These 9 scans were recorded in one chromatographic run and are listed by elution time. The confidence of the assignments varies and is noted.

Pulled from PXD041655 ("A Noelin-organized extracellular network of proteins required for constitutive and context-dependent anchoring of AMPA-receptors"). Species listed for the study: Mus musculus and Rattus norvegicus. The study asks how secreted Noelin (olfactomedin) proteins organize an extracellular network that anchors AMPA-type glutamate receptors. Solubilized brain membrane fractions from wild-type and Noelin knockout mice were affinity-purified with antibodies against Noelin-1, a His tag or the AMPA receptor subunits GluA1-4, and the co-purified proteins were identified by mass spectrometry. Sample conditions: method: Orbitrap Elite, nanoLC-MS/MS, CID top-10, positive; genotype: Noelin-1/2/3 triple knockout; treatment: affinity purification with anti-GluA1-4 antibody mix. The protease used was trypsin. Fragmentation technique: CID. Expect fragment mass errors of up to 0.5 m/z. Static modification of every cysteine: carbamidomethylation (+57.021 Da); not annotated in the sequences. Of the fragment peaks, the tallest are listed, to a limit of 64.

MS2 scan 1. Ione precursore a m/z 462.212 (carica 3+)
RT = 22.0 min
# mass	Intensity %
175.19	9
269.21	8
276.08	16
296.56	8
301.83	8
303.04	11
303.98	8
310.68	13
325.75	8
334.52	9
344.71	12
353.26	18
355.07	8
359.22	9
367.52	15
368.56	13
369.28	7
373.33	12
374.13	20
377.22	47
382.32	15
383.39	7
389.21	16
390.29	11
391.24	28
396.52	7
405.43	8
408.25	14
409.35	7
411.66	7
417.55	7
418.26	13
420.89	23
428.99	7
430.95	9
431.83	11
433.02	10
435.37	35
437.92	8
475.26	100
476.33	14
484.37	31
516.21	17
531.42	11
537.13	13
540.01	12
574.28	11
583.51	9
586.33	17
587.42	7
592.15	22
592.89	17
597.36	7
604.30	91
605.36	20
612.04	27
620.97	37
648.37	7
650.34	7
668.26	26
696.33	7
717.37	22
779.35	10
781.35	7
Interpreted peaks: 175.19 is y1 | 418.26 is y3 | 475.26 is y4 | 604.30 is y5 | 717.37 is y6 | 359.22 is y6++ | 408.25 is b3 | 269.21 is b4++ | 668.26 is b5 | 781.35 is b6 | 484.37 is b8++ | 650.34 is b5-H2O | 382.32 is b6-H2O++ | 391.24 is b6++ or b3-NH3 | 476.33 is y4 13C | 605.36 is y5 13C
Candidate: K(fo)NHEMLEGNER
Probability correct: 60%
Also possible: (fo)-KNHEMLEGNER 25%

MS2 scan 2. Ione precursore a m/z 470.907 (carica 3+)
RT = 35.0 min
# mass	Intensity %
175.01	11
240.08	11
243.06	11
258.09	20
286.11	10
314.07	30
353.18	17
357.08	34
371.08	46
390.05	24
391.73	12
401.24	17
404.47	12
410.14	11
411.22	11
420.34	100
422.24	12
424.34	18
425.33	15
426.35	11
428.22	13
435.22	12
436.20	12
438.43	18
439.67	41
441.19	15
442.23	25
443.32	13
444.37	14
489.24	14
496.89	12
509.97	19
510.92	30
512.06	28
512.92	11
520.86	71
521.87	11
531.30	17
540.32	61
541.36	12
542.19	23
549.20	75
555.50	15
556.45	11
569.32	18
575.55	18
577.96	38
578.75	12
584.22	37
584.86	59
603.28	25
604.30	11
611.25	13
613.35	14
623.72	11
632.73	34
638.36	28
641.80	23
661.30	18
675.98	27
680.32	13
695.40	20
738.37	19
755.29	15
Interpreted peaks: 175.01 is y1 | 401.24 is y3 | 420.34 is y9++ | 520.86 is y12++ | 549.20 is y13++ | 584.86 is y14++ | 613.35 is y15++ | 641.80 is y16++ | 243.06 is b4 | 314.07 is b5 | 371.08 is b6 | 428.22 is b7 | 755.29 is b12 | 353.18 is b6-H2O | 410.14 is b7-H2O
Candidate: AGGGAGGSGGS(-h2o)GPSAILR
Probability correct: 50%
Also possible: AGGGAGGSGGSGPS(-h2o)AILR 30%; AGGGAGGS(-h2o)GGSGPSAILR 5%

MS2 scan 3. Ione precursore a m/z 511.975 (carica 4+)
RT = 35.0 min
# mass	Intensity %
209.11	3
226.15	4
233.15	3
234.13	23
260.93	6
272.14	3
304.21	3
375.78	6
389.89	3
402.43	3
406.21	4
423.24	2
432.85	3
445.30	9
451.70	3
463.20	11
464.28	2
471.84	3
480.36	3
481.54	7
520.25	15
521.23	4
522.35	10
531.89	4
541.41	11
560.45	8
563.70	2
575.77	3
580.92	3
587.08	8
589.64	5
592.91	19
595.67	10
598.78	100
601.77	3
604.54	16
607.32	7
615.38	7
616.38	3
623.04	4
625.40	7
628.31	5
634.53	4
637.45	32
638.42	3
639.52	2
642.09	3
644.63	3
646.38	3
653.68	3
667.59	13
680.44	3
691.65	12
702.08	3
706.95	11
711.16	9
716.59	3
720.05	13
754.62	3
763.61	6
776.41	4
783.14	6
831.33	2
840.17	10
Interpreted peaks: none made
Candidate: unidentified

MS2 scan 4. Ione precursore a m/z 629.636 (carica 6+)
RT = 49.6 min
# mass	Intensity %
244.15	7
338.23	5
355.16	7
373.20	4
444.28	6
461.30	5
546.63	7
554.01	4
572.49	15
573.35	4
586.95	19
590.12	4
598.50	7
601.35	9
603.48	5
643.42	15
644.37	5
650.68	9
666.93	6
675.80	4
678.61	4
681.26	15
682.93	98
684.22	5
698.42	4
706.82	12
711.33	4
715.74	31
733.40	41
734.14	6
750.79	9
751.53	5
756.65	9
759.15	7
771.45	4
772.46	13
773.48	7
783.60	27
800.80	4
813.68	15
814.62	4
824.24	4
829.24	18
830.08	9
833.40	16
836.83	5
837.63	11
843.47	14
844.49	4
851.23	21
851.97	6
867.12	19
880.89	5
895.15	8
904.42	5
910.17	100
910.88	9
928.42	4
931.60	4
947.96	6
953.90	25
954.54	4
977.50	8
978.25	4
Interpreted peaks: 244.15 is y2 | 373.20 is y3 | 444.28 is y4 | 572.49 is y5 | 643.42 is y6 | 772.46 is y7 | 843.47 is y8 | 813.68 is b8 | 910.17 is b23+++ | 953.90 is b24+++ | 573.35 is y5 13C | 773.48 is y7 13C | 814.62 is b8 13C | 844.49 is y8 13C
Candidate: FAAPAQ(deam)PEEERRPRPHDEELEIEMAAEAQAEPK
Probability correct: 75%

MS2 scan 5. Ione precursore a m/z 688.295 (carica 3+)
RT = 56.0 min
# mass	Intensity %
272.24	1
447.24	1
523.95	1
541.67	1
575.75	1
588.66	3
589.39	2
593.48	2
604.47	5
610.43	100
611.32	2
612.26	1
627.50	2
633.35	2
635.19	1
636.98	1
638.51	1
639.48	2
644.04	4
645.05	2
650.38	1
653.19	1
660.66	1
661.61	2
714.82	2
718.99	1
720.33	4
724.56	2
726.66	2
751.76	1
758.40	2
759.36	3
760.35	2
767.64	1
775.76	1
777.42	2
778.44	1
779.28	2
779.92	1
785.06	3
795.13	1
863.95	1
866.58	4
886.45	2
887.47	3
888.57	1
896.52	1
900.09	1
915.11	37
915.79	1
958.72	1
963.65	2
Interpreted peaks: 759.36 is y6 | 720.33 is y11++ | 785.06 is y12++ | 866.58 is y13++ | 915.11 is y14++ | 610.43 is y14+++ | 639.48 is y15+++ | 758.40 is b12-H2O++ | 887.47 is b14-H2O++ | 760.35 is y6 13C
Candidate: FSPYEWHLEDNN(deam)EEPR
Probability correct: 50%
Also possible: FSPYEWHLEDN(deam)NEEPR 40%

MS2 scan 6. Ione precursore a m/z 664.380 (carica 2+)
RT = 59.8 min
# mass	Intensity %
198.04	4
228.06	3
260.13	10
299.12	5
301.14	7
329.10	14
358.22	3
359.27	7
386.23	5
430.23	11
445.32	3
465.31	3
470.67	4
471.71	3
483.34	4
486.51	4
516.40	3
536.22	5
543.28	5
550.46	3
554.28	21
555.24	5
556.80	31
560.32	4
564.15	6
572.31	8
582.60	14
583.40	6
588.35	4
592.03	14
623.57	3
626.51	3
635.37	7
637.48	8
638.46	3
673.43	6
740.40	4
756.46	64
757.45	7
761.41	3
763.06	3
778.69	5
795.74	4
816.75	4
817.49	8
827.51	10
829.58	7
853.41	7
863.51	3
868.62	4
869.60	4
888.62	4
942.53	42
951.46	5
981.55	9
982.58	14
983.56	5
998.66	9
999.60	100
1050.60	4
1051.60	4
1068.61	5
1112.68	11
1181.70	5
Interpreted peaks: 260.13 is y2 | 359.27 is y3 | 430.23 is y4 | 543.28 is y5 | 756.46 is y7 | 827.51 is y8 | 942.53 is y9 | 999.60 is y10 | 1112.68 is y11 | 556.80 is y11++ | 329.10 is b4 | 386.23 is b5 | 572.31 is b7 | 1068.61 is b12 | 1181.70 is b13 | 981.55 is y10-H2O | 982.58 is y10-NH3 | 198.04 is b3-H2O | 483.34 is b6-H2O | 554.28 is b7-H2O | 951.46 is b11-H2O | 1050.60 is b12-H2O | 1051.60 is b12-NH3 | 301.14 is a4 | 358.22 is a5 | 983.56 is y10-NH3 13C
Candidate: GSALGN(deam)AVNLAVLK
Probability correct: 99%

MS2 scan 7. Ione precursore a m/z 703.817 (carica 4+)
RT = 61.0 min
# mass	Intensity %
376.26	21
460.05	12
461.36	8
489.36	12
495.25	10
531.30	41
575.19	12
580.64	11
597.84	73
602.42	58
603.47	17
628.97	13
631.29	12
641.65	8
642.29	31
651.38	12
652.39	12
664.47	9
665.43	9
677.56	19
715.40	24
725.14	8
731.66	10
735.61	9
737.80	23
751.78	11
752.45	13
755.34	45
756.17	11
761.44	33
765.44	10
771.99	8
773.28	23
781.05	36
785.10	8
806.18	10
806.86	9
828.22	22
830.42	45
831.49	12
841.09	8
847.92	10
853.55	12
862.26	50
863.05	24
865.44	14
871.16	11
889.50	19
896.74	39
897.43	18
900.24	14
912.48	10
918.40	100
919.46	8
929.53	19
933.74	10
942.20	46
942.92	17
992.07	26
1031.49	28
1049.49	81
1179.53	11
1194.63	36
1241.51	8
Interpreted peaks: 531.30 is y5 | 602.42 is y6 | 715.40 is y7 | 830.42 is y8 | 929.53 is y9 | 755.34 is b6 | 752.45 is b12++ | 781.05 is b13++ | 862.26 is b14++ | 942.20 is b15++ | 1049.49 is b17++ | 1241.51 is b21++ | 912.48 is y9-NH3 | 771.99 is b13-H2O++ | 992.07 is b16++ or y17-H2O++ | 603.47 is y6 13C | 756.17 is b6 13C | 831.49 is y8 13C
Candidate: N(deam)HEMLEGNERYEGYCVDLAAEIAK
Probability correct: 75%
Also possible: NHEMLEGN(deam)ERYEGYCVDLAAEIAK 15%

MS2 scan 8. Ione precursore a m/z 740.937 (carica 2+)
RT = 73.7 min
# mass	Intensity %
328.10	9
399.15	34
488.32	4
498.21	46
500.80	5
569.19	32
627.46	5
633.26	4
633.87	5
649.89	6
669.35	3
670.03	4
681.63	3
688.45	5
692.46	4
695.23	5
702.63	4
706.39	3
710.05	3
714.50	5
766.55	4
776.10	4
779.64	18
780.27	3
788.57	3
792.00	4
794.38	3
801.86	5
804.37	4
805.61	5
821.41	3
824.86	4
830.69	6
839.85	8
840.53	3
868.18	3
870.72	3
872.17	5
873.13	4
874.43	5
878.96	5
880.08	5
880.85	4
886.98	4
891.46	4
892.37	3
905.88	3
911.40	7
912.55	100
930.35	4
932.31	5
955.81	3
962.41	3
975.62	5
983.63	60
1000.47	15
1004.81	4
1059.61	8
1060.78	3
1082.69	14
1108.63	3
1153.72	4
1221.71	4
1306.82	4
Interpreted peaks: 488.32 is y4 | 912.55 is y8 | 983.63 is y9 | 1082.69 is y10 | 1153.72 is y11 | 633.87 is y12++ | 328.10 is b3 | 399.15 is b4 | 498.21 is b5 | 569.19 is b6 | 1306.82 is b13
Candidate: (fo)-ADIAVAPLTITLVR
Probability correct: 90%

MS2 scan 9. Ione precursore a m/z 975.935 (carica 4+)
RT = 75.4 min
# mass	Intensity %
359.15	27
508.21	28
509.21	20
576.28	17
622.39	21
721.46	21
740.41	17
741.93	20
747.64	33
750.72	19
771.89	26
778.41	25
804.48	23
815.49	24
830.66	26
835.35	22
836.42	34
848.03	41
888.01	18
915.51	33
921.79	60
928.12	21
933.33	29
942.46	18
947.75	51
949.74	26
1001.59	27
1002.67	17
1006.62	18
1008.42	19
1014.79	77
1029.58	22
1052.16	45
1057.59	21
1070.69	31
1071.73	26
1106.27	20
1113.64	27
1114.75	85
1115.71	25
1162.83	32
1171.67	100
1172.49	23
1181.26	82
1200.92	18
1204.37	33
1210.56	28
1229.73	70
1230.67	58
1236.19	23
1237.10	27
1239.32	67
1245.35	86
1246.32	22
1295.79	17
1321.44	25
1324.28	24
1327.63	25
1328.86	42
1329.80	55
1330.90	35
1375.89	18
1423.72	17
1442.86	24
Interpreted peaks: 359.15 is y3 | 747.64 is y6 | 804.48 is y7 | 741.93 is y13++ | 1008.42 is y17++ | 1239.32 is y21++ | 1295.79 is y22++ | 1324.28 is y23++ | 1106.27 is b10 | 1423.72 is b13 | 835.35 is a8
Candidate: DQTTSDQSNEFGIFNSLWFSLGAFM(ox)QQGCDISPR as its M+1 isotope
Probability correct: 90%